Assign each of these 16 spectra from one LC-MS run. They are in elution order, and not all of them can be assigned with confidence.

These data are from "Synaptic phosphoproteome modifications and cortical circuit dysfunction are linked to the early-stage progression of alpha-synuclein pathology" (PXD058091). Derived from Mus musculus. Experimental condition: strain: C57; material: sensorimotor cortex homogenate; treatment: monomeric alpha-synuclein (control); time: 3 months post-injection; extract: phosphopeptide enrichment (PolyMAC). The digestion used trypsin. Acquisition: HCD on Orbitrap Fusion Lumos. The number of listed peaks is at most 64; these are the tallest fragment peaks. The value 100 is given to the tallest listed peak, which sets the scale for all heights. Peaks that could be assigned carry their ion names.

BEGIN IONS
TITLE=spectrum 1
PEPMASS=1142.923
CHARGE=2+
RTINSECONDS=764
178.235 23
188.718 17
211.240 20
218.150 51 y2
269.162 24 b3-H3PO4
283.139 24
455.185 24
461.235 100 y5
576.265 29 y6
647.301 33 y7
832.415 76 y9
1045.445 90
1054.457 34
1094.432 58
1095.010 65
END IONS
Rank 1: KGT[Phospho]GDC[Carbamidomethyl]S[Phospho]DEEVDGKADGADAK
Conf.: 90%
Chemical formula: C82H135N25O45P2S | Backbone bonds with an ion: 5 of 20

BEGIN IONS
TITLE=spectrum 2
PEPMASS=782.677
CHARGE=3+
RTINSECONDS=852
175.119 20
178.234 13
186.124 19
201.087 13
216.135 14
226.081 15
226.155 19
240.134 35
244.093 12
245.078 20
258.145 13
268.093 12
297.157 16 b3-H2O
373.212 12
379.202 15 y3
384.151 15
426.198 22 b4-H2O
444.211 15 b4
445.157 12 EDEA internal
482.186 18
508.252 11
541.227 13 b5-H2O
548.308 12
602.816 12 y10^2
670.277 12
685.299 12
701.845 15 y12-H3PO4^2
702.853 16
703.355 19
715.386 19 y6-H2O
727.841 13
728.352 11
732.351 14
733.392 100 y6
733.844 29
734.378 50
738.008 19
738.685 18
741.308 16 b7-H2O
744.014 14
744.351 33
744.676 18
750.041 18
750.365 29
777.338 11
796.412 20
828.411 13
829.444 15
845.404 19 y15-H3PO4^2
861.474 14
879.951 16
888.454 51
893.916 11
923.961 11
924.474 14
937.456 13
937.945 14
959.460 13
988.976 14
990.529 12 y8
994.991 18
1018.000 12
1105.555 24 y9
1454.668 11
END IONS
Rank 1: EGKEDEAST[Phospho]DVDEKPKETMK
Conf.: 70%
Runners-up: EGKEDEAS[Phospho]TDVDEKPKETMK [30%]
Positional isomers that this scan does not fully resolve.

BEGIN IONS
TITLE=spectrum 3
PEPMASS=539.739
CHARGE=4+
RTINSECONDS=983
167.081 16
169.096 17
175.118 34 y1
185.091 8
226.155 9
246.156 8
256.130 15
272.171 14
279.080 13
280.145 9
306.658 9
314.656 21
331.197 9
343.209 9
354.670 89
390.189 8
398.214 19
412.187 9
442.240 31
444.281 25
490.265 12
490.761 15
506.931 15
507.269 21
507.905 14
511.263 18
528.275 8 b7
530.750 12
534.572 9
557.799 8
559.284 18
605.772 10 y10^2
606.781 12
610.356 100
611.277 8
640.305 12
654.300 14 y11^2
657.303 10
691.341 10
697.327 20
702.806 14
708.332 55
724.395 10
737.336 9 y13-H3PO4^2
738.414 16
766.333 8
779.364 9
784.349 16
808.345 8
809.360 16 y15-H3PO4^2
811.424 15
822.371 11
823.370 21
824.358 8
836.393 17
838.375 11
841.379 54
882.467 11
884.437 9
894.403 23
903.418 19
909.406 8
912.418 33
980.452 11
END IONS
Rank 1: VAAAAGSGPS[Phospho]PPC[Carbamidomethyl]SPGHDRER
Conf.: 90%
Chemical formula: C84H135N30O33PS | Backbone bonds with an ion: 4 of 20

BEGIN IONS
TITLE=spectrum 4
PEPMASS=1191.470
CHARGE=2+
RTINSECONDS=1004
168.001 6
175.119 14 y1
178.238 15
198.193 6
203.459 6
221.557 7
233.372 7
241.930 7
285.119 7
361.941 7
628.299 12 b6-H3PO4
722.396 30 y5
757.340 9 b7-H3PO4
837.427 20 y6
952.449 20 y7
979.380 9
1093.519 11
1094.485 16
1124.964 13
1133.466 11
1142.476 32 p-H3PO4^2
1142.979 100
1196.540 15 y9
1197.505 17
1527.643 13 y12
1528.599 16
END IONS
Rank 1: KSLDS[Phospho]DESEDEDDDYQQKR
Conf.: 45%
Runners-up: KS[Phospho]LDSDESEDEDDDYQQKR [40%]; anything else [15%]
Positional isomers that this scan does not fully resolve.

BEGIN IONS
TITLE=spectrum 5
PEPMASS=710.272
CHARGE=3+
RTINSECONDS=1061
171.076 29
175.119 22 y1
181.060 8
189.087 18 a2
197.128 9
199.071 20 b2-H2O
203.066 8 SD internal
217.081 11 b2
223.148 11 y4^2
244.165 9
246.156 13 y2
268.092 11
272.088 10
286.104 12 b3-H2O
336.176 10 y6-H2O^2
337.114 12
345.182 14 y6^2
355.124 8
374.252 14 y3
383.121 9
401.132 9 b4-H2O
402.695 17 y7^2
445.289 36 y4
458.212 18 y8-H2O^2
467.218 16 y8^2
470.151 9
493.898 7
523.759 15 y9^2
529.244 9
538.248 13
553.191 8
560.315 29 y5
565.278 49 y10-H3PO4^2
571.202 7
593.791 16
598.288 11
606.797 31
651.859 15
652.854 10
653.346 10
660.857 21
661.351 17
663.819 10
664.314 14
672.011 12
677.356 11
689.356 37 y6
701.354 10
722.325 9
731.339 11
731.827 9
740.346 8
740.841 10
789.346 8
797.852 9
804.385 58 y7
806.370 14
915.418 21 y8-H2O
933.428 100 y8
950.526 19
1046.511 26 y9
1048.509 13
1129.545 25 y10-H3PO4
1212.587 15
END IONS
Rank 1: ESSDS[Phospho]TNTT[Phospho]IEDEDAKAR
Conf.: 25%
Runners-up: ESSDST[Phospho]NTT[Phospho]IEDEDAKAR [20%]; ESS[Phospho]DSTNTT[Phospho]IEDEDAKAR [20%]; ESS[Phospho]DS[Phospho]TNTTIEDEDAKAR [10%]; anything else [25%]
Positional isomers that this scan does not fully resolve.

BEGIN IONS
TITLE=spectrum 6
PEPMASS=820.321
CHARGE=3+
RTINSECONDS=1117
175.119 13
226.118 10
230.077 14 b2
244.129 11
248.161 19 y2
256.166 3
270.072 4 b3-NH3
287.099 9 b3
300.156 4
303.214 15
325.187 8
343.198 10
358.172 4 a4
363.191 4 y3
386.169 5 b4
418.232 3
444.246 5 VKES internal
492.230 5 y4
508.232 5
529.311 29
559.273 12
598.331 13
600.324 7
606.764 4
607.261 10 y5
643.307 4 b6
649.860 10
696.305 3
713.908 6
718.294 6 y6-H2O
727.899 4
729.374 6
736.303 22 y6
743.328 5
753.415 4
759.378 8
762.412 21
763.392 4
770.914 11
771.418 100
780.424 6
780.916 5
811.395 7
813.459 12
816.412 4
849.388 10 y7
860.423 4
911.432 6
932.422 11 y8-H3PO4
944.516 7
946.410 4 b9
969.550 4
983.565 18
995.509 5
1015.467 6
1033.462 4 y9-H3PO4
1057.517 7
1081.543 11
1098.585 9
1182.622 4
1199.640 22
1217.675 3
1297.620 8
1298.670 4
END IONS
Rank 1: NDGVKESSES[Phospho]TNTT[Phospho]IEDEDTK
Conf.: 35%
Runners-up: NDGVKESSES[Phospho]TNT[Phospho]TIEDEDTK [15%]; NDGVKESSEST[Phospho]NTT[Phospho]IEDEDTK [10%]; NDGVKESSESTNT[Phospho]T[Phospho]IEDEDTK [5%]; anything else [35%]
Positional isomers that this scan does not fully resolve.

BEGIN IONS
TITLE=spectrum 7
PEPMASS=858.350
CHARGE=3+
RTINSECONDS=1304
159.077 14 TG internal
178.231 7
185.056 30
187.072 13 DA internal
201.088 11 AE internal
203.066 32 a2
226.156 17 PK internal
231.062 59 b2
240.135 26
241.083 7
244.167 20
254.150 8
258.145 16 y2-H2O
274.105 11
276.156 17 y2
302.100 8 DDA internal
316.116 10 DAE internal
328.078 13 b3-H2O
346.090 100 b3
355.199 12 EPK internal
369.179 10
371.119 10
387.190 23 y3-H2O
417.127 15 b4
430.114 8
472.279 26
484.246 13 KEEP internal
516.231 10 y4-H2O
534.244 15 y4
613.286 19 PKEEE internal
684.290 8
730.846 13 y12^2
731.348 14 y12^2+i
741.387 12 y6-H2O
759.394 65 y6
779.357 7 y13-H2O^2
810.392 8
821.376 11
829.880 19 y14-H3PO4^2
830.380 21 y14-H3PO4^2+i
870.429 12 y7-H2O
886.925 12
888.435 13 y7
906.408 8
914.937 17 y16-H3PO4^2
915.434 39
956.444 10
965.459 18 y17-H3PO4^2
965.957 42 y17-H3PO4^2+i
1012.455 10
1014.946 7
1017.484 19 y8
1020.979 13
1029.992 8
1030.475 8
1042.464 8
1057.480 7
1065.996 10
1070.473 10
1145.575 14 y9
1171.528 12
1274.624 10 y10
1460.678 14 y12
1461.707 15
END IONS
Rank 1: DDDAETGLT[Phospho]DGEEKEEPKEEEK
Conf.: 95%
Chemical formula: C100H158N25O52P | Backbone bonds with an ion: 11 of 21

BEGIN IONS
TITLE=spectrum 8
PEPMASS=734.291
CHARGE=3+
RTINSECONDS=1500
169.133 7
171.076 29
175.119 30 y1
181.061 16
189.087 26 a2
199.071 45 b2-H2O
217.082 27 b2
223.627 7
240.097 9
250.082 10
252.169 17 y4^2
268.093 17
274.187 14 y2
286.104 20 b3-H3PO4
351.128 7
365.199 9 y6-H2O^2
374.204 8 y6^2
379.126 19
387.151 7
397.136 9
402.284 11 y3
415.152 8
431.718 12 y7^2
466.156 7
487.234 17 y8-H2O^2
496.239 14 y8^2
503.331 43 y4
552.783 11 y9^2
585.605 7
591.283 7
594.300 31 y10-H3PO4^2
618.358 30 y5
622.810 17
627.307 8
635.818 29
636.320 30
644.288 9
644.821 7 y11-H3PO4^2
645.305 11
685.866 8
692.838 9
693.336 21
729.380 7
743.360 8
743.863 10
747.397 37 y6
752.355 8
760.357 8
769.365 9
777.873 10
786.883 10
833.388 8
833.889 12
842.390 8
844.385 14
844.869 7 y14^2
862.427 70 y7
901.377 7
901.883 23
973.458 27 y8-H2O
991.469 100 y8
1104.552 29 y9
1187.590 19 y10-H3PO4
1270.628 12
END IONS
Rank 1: ESS[Phospho]ESTNTT[Phospho]IEDEDTKVR
Conf.: 45%
Runners-up: ES[Phospho]SESTNTT[Phospho]IEDEDTKVR [25%]; ESSES[Phospho]TNTT[Phospho]IEDEDTKVR [15%]; ESSEST[Phospho]NTT[Phospho]IEDEDTKVR [5%]
Positional isomers that this scan does not fully resolve.

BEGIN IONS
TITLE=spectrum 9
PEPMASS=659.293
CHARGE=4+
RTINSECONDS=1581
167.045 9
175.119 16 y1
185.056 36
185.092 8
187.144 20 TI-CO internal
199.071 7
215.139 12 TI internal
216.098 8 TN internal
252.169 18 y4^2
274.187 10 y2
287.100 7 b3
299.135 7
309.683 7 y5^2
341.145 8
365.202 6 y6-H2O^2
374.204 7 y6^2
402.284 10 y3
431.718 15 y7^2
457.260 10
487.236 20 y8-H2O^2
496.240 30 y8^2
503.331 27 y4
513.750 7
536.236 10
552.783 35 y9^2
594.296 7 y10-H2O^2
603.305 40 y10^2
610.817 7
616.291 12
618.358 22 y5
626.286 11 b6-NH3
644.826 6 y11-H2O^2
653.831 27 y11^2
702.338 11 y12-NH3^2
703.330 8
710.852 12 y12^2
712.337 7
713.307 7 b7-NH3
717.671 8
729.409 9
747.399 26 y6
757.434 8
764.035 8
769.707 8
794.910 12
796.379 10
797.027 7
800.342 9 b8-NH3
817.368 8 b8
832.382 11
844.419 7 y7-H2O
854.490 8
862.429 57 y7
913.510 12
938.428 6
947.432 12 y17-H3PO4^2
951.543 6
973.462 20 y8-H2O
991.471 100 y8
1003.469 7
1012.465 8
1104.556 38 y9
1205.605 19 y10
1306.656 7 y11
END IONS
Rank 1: NDGVKESSES[Phospho]TNTTIEDEDTKVR
Conf.: 75%
Runners-up: NDGVKESSEST[Phospho]NTTIEDEDTKVR [15%]; NDGVKESS[Phospho]ESTNTTIEDEDTKVR [5%]
Positional isomers that this scan does not fully resolve.

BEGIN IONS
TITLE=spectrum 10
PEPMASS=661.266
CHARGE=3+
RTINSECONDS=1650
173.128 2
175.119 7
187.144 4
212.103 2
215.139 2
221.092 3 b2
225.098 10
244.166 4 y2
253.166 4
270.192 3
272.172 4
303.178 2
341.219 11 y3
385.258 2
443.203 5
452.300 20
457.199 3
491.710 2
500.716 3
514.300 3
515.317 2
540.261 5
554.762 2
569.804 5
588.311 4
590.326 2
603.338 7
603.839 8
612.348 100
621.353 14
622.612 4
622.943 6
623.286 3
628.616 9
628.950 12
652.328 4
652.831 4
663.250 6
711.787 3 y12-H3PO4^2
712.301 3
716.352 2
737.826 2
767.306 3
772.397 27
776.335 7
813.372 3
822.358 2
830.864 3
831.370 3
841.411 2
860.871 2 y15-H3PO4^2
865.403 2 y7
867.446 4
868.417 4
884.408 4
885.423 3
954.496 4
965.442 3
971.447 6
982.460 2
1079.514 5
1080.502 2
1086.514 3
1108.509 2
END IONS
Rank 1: YGLQDS[Phospho]DEEEEEHPPK
Conf.: 90%
Chemical formula: C80H117N20O37P | Backbone bonds with an ion: 4 of 15

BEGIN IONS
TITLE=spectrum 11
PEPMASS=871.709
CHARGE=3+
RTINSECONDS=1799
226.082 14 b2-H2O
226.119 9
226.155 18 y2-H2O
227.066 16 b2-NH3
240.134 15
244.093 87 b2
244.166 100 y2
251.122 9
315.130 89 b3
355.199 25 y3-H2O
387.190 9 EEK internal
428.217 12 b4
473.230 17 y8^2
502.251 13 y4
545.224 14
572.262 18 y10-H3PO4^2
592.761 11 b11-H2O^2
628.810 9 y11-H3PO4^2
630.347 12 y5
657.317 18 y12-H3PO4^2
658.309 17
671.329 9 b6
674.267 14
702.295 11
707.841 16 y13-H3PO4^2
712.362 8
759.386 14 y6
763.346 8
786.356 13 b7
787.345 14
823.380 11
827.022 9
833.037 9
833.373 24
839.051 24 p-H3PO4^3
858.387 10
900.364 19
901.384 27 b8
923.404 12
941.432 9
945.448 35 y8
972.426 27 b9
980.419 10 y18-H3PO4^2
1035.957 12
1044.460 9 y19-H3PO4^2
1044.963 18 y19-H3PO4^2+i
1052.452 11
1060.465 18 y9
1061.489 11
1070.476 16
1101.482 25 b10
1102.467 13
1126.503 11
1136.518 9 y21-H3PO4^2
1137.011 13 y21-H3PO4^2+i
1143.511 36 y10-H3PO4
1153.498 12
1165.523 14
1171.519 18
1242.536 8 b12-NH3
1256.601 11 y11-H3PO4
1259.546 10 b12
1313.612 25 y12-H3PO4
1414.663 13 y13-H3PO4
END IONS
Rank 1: DQALKDDDAETGLT[Phospho]DGEEKEEPK
Conf.: 99%
Chemical formula: C103H166N27O50P | Backbone bonds with an ion: 15 of 22

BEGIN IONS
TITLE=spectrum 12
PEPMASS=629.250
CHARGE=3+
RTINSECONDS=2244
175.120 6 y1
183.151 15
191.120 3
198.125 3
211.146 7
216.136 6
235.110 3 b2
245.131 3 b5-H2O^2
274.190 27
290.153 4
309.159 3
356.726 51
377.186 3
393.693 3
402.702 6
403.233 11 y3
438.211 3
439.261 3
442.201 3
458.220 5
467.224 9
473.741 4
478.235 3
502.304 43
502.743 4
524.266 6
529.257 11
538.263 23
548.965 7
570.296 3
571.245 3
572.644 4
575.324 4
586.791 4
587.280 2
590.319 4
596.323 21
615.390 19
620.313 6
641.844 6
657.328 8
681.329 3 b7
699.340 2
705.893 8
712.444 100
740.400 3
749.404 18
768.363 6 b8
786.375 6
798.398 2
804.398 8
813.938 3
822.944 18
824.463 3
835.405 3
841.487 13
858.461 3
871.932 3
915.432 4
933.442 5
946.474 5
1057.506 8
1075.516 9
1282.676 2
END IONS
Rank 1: FSKSGSSSAY[Phospho]T[Phospho]GYVER
Conf.: 70%
Runners-up: FSKSGSSSAYT[Phospho]GY[Phospho]VER [5%]; FSKSGSSSAY[Phospho]TGY[Phospho]VER [5%]; anything else [20%]
Positional isomers that this scan does not fully resolve.

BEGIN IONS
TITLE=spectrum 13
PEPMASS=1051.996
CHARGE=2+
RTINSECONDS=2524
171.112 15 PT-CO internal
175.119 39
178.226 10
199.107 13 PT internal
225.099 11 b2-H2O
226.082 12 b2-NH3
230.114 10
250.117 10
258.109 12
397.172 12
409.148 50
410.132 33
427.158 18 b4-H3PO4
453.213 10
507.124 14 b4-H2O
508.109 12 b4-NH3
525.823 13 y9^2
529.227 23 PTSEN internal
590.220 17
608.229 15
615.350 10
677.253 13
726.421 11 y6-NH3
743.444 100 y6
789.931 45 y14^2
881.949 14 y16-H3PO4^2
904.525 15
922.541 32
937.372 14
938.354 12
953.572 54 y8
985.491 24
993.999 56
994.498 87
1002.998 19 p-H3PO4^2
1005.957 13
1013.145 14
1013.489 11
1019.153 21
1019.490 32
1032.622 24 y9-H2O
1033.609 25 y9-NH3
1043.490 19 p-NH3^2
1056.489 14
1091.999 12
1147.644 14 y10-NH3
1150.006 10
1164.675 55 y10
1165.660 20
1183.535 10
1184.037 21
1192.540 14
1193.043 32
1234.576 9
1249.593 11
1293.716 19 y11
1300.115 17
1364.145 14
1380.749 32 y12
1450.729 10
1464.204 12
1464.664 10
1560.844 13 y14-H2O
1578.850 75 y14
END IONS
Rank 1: QNS[Phospho]DPTSENPPLPTRIEK
Conf.: 90%
Chemical formula: C85H140N25O35P | Backbone bonds with an ion: 7 of 17

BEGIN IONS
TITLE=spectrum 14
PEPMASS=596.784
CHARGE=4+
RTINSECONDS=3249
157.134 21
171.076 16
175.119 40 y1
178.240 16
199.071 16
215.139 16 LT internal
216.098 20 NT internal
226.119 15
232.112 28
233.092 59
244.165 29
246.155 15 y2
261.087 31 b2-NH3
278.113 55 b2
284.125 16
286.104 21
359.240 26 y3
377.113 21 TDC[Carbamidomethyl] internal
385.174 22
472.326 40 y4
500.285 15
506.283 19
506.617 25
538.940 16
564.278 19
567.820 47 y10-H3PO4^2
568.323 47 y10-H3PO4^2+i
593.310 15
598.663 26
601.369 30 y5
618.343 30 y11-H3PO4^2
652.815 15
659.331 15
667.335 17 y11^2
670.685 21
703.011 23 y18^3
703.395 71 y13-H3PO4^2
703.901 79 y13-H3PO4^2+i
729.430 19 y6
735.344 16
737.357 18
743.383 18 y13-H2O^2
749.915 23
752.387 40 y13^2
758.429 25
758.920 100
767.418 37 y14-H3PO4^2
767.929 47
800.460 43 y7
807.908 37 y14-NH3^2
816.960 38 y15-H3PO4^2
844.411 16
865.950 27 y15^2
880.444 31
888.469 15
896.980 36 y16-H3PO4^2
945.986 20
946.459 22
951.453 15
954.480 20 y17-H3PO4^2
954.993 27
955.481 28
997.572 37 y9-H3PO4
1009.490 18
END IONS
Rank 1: YNTDC[Carbamidomethyl]VQGLTHS[Phospho]KAQEILAR
Conf.: 95%
Chemical formula: C97H159N30O36PS | Backbone bonds with an ion: 11 of 19

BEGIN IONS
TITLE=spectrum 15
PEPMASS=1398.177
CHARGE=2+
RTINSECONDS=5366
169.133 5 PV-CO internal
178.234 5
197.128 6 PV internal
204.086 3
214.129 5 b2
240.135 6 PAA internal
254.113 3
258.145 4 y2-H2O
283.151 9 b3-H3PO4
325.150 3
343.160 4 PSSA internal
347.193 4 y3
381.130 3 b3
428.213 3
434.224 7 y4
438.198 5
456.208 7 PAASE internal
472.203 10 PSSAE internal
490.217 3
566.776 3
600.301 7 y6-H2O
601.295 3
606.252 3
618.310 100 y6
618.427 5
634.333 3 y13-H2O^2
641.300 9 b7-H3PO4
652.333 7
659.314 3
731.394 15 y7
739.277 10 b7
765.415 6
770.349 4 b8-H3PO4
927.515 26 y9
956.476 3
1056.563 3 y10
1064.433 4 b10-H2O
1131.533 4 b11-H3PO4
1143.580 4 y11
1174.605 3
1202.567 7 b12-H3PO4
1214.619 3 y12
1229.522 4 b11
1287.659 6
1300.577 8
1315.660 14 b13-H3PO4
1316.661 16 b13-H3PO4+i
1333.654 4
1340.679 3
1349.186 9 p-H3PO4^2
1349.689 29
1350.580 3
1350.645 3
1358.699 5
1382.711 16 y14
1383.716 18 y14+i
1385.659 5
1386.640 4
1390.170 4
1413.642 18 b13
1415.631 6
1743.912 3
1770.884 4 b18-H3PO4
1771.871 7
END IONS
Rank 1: RGS[Phospho]GSVDETLFALPAASEPVIPSSAEK
Conf.: 90%
Runners-up: RGSGS[Phospho]VDETLFALPAASEPVIPSSAEK [10%]
Positional isomers that this scan does not fully resolve.
Chemical formula: C118H192N31O45P | Backbone bonds with an ion: 13 of 26

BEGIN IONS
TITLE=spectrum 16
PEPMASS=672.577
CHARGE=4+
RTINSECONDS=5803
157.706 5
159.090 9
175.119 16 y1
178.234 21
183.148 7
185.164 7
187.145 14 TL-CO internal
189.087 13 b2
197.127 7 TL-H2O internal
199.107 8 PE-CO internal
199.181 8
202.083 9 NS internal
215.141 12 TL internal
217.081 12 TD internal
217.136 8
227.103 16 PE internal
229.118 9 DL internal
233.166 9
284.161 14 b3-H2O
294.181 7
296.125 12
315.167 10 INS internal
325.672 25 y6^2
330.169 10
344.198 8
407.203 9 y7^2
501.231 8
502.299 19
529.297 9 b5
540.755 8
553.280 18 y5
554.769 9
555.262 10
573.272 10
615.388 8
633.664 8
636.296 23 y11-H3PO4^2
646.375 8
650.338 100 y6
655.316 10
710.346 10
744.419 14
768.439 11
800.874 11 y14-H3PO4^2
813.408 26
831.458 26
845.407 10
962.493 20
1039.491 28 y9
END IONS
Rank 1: STLINSLFLTDLYS[Phospho]PEYPGPSHR
Conf.: 90%
Chemical formula: C119H180N29O40P | Backbone bonds with an ion: 7 of 22